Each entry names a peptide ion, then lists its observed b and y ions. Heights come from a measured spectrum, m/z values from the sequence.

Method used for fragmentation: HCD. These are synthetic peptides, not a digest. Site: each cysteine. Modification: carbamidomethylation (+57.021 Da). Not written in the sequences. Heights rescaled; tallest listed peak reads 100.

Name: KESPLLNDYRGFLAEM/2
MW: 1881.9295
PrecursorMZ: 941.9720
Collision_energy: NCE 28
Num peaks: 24
150.058 9 y1
258.145 22 b2
279.101 9 y2
345.177 58 b3
350.138 6 y3
463.222 6 y4
555.314 12 b5
668.398 23 b6
710.865 11 b12²⁺
767.407 45 b13²⁺
769.887 27 y13²⁺
782.441 6 b7
802.925 68 b14²⁺
813.403 23 y14²⁺
823.413 10 y7
867.446 100 b15²⁺
877.925 4 y15²⁺
897.468 50 b8
986.476 75 y8
1101.503 12 y9
1215.546 39 y10
1328.630 17 y11
1441.714 5 y12
1538.767 12 y13

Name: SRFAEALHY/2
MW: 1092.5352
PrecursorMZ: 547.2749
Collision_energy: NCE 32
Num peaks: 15
182.081 7 y1
244.140 2 b2
319.140 33 y2
331.666 1 b6²⁺
432.224 2 y3
456.738 20 b8²⁺
462.246 1 b4
503.261 2 y4
591.289 11 b5
632.304 1 y5
662.326 30 b6
703.341 1 y6
775.410 100 b7
850.409 2 y7
912.469 2 b8

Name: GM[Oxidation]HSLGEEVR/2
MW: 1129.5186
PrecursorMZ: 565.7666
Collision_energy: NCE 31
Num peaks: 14
175.119 19 y1
205.064 8 b2
274.187 22 y2
342.123 12 b3
403.230 4 y3
429.155 11 b4
463.738 100 y8²⁺
537.256 14 y9²⁺
542.239 7 b5
589.294 37 y5
702.378 31 y6
789.410 54 y7
857.346 8 b8
926.469 28 y8